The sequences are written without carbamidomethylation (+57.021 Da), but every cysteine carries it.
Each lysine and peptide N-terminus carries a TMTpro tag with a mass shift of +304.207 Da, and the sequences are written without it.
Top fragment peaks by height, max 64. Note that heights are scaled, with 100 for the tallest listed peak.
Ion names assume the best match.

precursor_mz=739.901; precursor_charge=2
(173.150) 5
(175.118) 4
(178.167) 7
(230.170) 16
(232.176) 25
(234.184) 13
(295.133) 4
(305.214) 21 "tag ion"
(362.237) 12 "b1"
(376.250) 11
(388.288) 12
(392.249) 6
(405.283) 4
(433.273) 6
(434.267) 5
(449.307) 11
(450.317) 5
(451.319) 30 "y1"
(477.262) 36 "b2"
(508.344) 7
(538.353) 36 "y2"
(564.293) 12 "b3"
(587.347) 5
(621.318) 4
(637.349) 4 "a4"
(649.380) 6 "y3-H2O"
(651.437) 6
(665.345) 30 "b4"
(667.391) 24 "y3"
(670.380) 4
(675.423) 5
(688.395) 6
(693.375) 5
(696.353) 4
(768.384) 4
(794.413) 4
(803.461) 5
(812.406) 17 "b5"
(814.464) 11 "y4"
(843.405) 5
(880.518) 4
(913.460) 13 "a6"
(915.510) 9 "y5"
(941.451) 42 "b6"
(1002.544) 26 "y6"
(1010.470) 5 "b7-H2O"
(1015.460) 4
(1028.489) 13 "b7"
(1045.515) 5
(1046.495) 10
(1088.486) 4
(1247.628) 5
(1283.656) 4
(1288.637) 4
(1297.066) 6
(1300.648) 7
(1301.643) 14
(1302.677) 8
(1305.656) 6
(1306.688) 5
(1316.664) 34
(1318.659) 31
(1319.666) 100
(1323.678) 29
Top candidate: GDSTFESK
Probability correct: 99%
Not ruled out: none in contention
Chemical formula: C52[13C]14H105N11[15N]4O22 | Theoretical neutral mass: 1477.7910 Da | Organism: Homo sapiens | Order not fixed by the main ion series: none

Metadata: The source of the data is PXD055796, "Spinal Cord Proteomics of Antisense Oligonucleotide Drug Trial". Species: Homo sapiens. Sample details: run type: fraction series; material: spinal cord tissue; extract: high-pH reversed-phase peptide fraction; fraction: 62. The proteins were cleaved with trypsin. Measured on Orbitrap Astral (HCD).